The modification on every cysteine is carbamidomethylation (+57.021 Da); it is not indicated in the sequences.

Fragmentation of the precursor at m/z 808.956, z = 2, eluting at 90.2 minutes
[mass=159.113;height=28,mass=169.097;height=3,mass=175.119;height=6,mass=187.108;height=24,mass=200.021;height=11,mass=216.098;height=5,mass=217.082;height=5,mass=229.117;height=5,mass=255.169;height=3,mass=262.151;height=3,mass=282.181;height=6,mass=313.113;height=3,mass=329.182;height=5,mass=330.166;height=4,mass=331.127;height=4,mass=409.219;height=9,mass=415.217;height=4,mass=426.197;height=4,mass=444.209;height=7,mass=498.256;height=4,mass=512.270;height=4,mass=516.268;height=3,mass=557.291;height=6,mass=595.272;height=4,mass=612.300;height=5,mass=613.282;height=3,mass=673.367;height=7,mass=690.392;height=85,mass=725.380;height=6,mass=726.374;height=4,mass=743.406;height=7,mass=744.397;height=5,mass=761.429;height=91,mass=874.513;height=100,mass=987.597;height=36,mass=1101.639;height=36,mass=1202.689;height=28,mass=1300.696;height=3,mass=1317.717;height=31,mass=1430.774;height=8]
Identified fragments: y1 +R = 175.119, y2 +S = 262.151, y3 +F = 409.219, y6 +PAI = 690.392, y7 +A = 761.429, y8 +L = 874.513, y9 +L = 987.597, y10 +N = 1101.639, y11 +T = 1202.689, y12 +D = 1317.717, b2 +SV = 187.108, b4 +LD = 415.217, b5 +T = 516.268, y6-NH3 = 673.367, y7-NH3 = 744.397, y12-NH3 = 1300.696, b2-H2O = 169.097, b3-H2O = 282.181, b5-H2O = 498.256, b6-H2O = 612.300, b6-NH3 = 613.282, b7-H2O = 725.380, a2 = 159.113, internal-TN = 216.098, internal-DT = 217.082, internal-LD = 229.117, internal-DTN-H2O = 313.113, internal-TNL = 329.182, internal-LDT = 330.166, internal-DTN = 331.127, internal-LDTN = 444.209
Candidate: SVLDTNLLAPAIFSR (firm)
Chemical formula: C73H121N19O22
Intensity explained: 92%
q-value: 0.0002
Source protein: Farnesol dehydrogenase (LOC412458, A0A7M7MPK3)
Observed mass: 1615.897 Da

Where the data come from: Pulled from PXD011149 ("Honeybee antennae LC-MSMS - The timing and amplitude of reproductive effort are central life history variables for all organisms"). Sample organism: Apis mellifera. Cleavage enzyme: trypsin. Mass spectrometer: Q Exactive.